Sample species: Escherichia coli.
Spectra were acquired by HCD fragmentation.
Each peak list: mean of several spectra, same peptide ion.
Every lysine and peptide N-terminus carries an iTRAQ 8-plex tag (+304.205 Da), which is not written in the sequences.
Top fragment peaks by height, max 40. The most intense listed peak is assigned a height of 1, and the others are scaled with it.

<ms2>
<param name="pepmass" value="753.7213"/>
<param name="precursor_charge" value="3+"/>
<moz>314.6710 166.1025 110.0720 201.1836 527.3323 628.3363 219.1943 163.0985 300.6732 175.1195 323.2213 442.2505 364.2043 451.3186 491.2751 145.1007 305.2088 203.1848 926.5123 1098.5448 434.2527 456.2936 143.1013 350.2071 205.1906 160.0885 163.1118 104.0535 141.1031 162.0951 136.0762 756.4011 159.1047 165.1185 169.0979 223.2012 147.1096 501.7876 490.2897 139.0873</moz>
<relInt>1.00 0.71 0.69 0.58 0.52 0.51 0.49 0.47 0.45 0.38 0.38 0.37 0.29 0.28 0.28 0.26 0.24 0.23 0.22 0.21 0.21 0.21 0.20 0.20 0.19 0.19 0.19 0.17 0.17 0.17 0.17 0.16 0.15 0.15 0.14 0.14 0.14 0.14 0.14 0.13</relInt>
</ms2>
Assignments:
- 175.1195: y1 +R
- 456.2936: y4 +PAL
- 527.3323: y5 +A
- 756.4011: y7 +ND
- 926.5123: y9 +GI
- 1098.5448: y11 +GD
- 434.2527: b1 +E
- 491.2751: b2 +G
- 628.3363: b3 +H
- 314.6710: b3^2
- 364.2043: b4^2 +V
- 442.2505: b6^2 +VG
- 141.1031: int. AP-CO
- 169.0979: int. AP
- 104.0535: M immonium
- 110.0720: H immonium
- 305.2088: cleaved tag
Putative peptide: EGHVVGFMGDGINDAPALR
ID confidence: confident, 99%
Alternative assignments: none found
Elemental formula: C91[13C]7H155N28[15N]O30S; Bond coverage: 11 of 18; Source protein: Magnesium-transporting ATPase, P-type 1 (mgtA, P0ABB8); Residues: 632-650